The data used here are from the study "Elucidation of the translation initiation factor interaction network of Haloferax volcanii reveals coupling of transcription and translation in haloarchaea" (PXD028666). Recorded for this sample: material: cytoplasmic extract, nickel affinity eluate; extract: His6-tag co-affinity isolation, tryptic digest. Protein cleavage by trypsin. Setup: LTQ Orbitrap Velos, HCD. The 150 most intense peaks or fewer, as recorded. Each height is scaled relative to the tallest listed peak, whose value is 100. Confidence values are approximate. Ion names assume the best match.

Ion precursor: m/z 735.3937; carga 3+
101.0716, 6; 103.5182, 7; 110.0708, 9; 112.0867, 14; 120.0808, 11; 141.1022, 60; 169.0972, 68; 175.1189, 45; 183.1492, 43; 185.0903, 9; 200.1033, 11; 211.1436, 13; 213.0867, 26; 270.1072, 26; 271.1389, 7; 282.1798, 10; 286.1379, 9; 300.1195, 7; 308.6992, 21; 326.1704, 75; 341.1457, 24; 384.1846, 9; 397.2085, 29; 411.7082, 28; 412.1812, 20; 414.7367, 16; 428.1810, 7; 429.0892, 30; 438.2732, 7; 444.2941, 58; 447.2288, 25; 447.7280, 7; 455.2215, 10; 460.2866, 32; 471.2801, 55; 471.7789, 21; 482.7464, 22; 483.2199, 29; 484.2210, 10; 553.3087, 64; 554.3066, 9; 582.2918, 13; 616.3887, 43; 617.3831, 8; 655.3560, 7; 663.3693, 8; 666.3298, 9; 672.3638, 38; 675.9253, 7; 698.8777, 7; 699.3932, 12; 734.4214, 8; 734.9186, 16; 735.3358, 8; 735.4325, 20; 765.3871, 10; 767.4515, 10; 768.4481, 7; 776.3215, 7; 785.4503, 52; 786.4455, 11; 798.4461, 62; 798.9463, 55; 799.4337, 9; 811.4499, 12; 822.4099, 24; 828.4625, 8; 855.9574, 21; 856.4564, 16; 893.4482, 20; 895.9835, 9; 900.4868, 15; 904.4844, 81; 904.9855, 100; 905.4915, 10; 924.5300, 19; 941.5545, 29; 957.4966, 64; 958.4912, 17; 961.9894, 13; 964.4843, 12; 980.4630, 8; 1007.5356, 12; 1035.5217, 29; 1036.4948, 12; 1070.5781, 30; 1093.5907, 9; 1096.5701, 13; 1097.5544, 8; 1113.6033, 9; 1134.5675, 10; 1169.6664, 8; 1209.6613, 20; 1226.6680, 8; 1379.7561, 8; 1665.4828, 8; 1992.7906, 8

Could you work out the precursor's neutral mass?
Mass (neutral) 2203.159 Da, computed as (m/z − 1.00728) × 3.

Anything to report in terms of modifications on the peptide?
No modifications to list.

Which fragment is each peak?
175.1189 (y1 +R) | 460.2866 (y4 +SVV) | 672.3638 (y6 +PD) | 785.4503 (y7 +L) | 900.4868 (y8 +D) | 957.4966 (y9 +G) | 1070.5781 (y10 +L) | 553.3087 (b5) | 765.3871 (b7 +PD) | 822.4099 (b8 +G) | 411.7082 (b8^2+) | 893.4482 (b9 +A) | 447.2288 (b9^2+) | 964.4843 (b10 +A) | 482.7464 (b10^2+) | 1035.5217 (b11 +A) | 200.1033 (internal-GAA) | 270.1072 (internal-PDG) | 271.1389 (internal-GAAA) | 282.1798 (internal-APL) | 286.1379 (internal-LGD) | 300.1195 (internal-PDS) | 326.1704 (internal-PLD) | 341.1457 (internal-PDGA) | 397.2085 (internal-APLD) | 412.1812 (internal-PDGAA) | 483.2199 (internal-PDGAAA) | 112.0867 (imm(R-NH3)) | 447.7280 (b9^2+ isotope) | 484.2210 (internal-PDGAAA isotope)

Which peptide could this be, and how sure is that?
RAPLDPDGAAAVLGDLPDSVVR 0.99

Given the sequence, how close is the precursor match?
Calculated m/z 735.3938 implies an error of -0.2 ppm.